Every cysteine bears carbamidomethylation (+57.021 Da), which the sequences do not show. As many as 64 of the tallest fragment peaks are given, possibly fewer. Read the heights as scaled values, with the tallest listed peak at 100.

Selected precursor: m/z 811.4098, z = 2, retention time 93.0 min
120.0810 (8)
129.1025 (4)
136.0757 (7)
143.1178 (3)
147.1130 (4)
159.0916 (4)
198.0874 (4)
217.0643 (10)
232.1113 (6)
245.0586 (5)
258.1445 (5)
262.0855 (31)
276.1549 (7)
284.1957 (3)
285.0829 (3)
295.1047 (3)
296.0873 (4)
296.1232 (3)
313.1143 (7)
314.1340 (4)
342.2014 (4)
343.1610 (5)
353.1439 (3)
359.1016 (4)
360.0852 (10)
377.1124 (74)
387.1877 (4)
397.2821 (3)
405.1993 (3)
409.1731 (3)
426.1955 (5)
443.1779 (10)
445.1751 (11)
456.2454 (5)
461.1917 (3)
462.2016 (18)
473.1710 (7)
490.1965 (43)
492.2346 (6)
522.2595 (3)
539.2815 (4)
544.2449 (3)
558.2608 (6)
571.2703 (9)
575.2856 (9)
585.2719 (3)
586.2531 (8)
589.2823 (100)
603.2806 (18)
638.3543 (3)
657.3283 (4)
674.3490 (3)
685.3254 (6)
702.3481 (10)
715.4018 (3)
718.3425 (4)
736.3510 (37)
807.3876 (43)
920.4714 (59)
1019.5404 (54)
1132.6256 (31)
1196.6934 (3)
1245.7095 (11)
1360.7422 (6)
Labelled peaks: y5 = 589.2823; b3 = 377.1124; y8 = 920.4714; y9 = 1019.5404; b4 = 490.1965; y7 = 807.3876; y6 = 736.3510; y10 = 1132.6256; b2 = 262.0855; a4 = 462.2016; b5 = 603.2806; y11 = 1245.7095; b6 = 702.3481; b3-NH3 = 360.0852; PSEE internal = 443.1779; y5-H2O = 571.2703; a5 = 575.2856; imm. F = 120.0810; b5-NH3 = 586.2531; y2 = 276.1549; b4-NH3 = 473.1710; b3-CH4SO = 313.1143; y4 = 492.2346; y12 = 1360.7422; b6-NH3 = 685.3254; b2-NH3 = 245.0586; b4-CH4SO = 426.1955; NDLL internal = 456.2454; y2-H2O = 258.1445; NDL internal = 343.1610; y1 = 147.1130; b3-H2O = 359.1016; b2-CH4SO = 198.0874; y1-H2O = 129.1025; y3-H2O = 387.1877; PSE internal = 314.1340; y6-H2O = 718.3425; DLL internal = 342.2014; b5-CH4SO = 539.2815; VIA internal = 284.1957; b6-CH4SO = 638.3543; PSE-H2O internal = 296.1232; a6 = 674.3490; y3 = 405.1993; LVIA internal = 397.2821; b5-H2O = 585.2719
Peptide: M[Oxidation]NDLLVIAFPSEEK
Certainty: 0.99
Formula: C72H116N16O24S
Error: -1.1 ppm
Backbone bonds with an ion: 12 of 13
Observed mass: 1620.805 Da
Order not fixed by the main ion series: M1-N2

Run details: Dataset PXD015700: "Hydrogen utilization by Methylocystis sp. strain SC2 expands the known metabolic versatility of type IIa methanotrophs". The sample analysed here came from Methylocystis hydrogenophila. Cell pellets lysed by sonication in 2% sodium deoxycholate with TCEP at 95 °C, alkylated with iodoacetamide, digested with LysC and trypsin, SDC removed with TFA, C18 desalted; label-free LC-MS/MS on Q Exactive. Recorded for this sample: strain: SC2; material: cells. Digest: trypsin. The instrument used was Q Exactive.